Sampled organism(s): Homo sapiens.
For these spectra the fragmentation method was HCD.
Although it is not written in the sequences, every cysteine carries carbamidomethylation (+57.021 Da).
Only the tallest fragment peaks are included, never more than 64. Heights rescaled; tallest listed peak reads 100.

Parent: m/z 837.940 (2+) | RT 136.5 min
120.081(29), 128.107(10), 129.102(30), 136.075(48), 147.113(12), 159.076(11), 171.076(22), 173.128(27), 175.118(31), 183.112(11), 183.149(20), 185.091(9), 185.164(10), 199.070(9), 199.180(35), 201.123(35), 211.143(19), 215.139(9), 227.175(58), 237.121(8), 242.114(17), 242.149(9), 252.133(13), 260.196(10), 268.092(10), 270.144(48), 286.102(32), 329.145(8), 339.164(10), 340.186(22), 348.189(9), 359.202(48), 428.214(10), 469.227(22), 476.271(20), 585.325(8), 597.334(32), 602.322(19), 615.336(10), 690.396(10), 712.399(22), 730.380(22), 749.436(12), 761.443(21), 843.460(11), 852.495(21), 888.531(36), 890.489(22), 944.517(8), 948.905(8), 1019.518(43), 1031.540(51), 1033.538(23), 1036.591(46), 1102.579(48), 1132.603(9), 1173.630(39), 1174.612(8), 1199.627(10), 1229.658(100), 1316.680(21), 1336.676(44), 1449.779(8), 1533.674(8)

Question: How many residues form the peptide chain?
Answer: Its length is 16 residues.

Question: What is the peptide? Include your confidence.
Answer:
1. VTSASPLEEATLSELK - secure

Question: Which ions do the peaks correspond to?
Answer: y1+ 147.113, y2+ 260.196, y4+ 476.271, y6+ 690.396, y7+ 761.443, y8+ 890.489, y9+ 1019.518, y10+ 1132.603, y11+ 1229.658, y11++ 615.336, y12+ 1316.680, b2+ 201.123, b12+ 1199.627, y1-H2O+ 129.102, b2-H2O+ 183.112, b3-H2O+ 270.144, b5-H2O+ 428.214, a2+ 173.128, int. PLE 340.186, int. PLEE 469.227

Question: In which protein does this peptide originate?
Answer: ATP synthase peripheral stalk subunit OSCP, mitochondrial (ATP5PO, P48047), residues 143 to 158.

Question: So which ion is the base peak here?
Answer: The ion observed at m/z 1229.658 is y11+. It represents the last 11 residues (PLEEATLSELK), charge 1+.